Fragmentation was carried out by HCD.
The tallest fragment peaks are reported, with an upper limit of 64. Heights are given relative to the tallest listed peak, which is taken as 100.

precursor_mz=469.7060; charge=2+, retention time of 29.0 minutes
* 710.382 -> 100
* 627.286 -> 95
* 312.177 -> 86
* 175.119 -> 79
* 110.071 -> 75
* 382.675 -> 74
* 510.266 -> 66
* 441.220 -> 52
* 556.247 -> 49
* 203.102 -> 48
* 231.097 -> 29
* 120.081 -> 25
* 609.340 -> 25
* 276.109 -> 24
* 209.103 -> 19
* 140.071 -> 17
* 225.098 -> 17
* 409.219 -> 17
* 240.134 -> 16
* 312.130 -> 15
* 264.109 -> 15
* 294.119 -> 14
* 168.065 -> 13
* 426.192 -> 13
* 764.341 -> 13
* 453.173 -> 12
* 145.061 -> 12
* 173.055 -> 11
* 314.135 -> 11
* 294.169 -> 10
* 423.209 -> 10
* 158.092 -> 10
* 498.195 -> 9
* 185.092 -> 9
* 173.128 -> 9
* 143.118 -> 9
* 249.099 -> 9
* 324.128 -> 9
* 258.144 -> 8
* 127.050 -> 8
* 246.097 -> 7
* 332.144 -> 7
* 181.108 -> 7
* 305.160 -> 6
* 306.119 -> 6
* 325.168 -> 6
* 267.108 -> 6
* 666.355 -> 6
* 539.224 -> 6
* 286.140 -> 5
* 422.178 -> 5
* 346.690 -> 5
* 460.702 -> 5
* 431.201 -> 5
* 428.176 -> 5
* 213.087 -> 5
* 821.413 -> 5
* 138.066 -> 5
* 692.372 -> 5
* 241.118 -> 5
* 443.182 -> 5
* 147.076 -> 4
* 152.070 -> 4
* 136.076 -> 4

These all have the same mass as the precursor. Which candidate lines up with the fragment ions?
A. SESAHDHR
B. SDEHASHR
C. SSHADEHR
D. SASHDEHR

C
Matched b and y ion counts: 3 for A, 3 for B, 10 for C and 6 for D.

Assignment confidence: 0.99
Peak assignments: 175.119 [y1 +R]; 312.177 [y2 +H]; 441.220 [y3 +E]; 556.247 [y4 +D]; 627.286 [y5 +A]; 764.341 [y6 +H]; 382.675 [y6²⁺]; 426.192 [y7²⁺ +S]; 312.130 [b3 +SSH]; 498.195 [b5 +AD]; 158.092 [y1-NH3]; 294.169 [y2-H2O]; 423.209 [y3-H2O]; 539.224 [y4-NH3]; 294.119 [b3-H2O]; 147.076 [a2]; 460.702 [parent-H2O²⁺]; 181.108 [HA-CO internal]; 209.103 [HA internal]; 225.098 [SH internal]; 249.099 [EH-H2O internal]; 267.108 [EH internal]; 324.128 [HAD internal]; 453.173 [HADE internal]; 110.071 [H immonium]